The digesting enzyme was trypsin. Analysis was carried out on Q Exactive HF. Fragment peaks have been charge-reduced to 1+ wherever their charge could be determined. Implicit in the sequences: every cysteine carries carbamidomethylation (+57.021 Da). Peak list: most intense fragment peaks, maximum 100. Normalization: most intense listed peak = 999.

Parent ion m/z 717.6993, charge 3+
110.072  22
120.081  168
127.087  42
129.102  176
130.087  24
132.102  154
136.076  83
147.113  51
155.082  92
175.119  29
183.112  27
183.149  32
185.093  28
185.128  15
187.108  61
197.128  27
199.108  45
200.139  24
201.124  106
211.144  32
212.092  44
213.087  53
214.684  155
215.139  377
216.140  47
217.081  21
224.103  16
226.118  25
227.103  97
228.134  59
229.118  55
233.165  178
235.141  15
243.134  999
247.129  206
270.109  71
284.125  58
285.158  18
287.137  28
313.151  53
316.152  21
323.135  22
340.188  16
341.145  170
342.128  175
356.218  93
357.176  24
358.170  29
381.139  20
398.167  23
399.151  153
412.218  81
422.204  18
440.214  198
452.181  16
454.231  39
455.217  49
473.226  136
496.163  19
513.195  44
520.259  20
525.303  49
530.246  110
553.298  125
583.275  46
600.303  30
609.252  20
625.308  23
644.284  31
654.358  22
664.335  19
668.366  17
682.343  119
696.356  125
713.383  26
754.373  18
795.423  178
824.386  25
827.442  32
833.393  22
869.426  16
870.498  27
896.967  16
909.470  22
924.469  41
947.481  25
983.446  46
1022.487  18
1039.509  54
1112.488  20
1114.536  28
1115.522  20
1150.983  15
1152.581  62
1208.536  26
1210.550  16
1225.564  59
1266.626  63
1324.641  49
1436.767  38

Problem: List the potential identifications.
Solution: LEIPDGAVLENKDINGPEDL
Confidence in the match: very strong, 99%

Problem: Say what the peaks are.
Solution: 132.102 -> y1, 215.139 -> a2, 228.134 -> int(GAV), 229.118 -> y2-H2O, 243.134 -> b2, 247.129 -> y2, 270.109 -> int(PDG), 284.125 -> int(GPE), 285.158 -> int(ING), 340.188 -> int(EIP), 341.145 -> int(PDGA), 342.128 -> int(PED), 356.218 -> b3, 357.176 -> int(LEN), 358.170 -> int(NKD), 398.167 -> int(NGPE), 399.151 -> int(GPED), 440.214 -> int(PDGAV), 455.217 -> y4-H2O, 473.226 -> y4, 530.246 -> y5, 553.298 -> int(PDGAVL), 644.284 -> y6, 696.356 -> b7, 795.423 -> b8, 1114.536 -> y10, 1225.564 -> y11-H2O